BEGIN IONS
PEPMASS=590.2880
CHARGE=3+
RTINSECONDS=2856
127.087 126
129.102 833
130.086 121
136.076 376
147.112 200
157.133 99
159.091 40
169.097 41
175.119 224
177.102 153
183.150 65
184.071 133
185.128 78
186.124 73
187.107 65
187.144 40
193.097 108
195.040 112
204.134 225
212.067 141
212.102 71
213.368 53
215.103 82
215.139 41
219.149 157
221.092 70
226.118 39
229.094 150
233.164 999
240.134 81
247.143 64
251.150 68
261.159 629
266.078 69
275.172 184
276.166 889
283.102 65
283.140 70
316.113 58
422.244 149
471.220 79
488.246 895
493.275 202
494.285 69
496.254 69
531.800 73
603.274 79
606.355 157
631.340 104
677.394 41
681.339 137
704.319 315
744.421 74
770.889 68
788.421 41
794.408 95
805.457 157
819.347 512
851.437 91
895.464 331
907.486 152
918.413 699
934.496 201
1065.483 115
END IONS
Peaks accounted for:
y1-H2O: 129.102
Imm-Y: 136.076
y2: 204.134
y5: 493.275
y10: 934.496
y1: 147.112
y3: 275.172
y6: 606.355
y9: 805.457
b2: 229.094
y4: 422.244
b2-NH3: 212.067
y1-NH3: 130.086
y11(2+): 531.800
y2-H2O: 186.124
y15(2+): 770.889
y2-NH3: 187.107
b3-NH3: 283.102
y5(2+): 247.143
int(AED): 316.113
y7: 677.394
y9-NH3: 788.421
Suggested sequence: NNAEDYKEGAALAFAGK (prob. 99%)
Modifications: none
Formula: C77H117N21O27
Monoisotopic mass: 1767.8428 Da
Mass error: -0.3 ppm
Intensity explained: 30%
Bond coverage: 11 of 16
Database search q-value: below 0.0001
Source protein: Inositol polyphosphate-related phosphatase domain-containing protein (DPMN_012934, A0A9D4N6F7)
Organism: Dreissena polymorpha
Residues the ladder does not order: A3-Y6, G9-A10

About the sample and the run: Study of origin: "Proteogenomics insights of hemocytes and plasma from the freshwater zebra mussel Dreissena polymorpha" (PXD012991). Sampled organism(s): Dreissena polymorpha. Peptides were generated by digestion with trypsin. Instrument: Q Exactive.